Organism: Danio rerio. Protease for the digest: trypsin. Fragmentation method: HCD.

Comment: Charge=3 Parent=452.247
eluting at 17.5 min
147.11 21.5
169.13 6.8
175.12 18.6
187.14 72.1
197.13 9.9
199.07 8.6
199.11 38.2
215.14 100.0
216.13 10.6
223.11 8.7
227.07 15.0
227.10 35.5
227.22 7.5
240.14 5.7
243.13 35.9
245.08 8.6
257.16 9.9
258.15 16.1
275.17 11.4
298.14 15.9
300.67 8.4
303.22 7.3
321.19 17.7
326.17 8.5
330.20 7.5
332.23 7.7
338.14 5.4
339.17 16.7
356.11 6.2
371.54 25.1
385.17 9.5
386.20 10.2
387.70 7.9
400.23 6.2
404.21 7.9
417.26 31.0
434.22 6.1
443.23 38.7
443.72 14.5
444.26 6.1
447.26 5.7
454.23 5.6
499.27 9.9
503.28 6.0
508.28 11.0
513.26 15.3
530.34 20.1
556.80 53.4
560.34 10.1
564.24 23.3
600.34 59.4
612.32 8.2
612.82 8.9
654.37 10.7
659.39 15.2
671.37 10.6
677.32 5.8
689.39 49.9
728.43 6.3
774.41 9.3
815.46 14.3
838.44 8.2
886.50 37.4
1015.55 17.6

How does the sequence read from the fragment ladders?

Precursor neutral mass is 1353.719 Da (m/z 452.247, charge state 3+).

y series, C-terminal residue first, counted from water plus a proton (19.018):
y1 147.11: +128.09 = K
y2 275.17: +128.06 = Q
y3 404.21: +129.04 = E
y4 503.28: +99.07 = V
y5 600.34: +97.06 = P
y6 728.43: +128.09 = K
y7 815.46: +87.03 = S
y8 886.50: +71.04 = A
y9 1015.55: +129.05 = E
From the last y ion up to MH+: 339.18 = an unassigned stretch

Result: <339.18>EASKPVEQK, incomplete where a mass is shown.

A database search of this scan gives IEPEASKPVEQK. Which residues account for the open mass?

The gap of 339.18 is IEP, calculated 339.179.
Total: 1353.714 Da calculated, 1353.719 Da from the precursor.

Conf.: 99%
Annotated peaks: 215.14: a2; 600.34: y5; 556.80: y10++; 886.50: y8; 243.13: b2; 371.54: y10+++; 147.11: y1; 1015.55: y9; 258.15: y2-NH3; 298.14: internal PEA; 815.46: y7; 275.17: y2; 508.28: y9++; 386.20: y3-H2O; 257.16: y2-H2O; 499.27: y9-H2O++; 385.17: internal PEAS; 612.82: y11-H2O++ isotope; 326.17: internal PVE; 300.67: y5++; 612.32: y11-H2O++; 404.21: y3; 728.43: y6; 503.28: y4; 454.23: internal PVEQ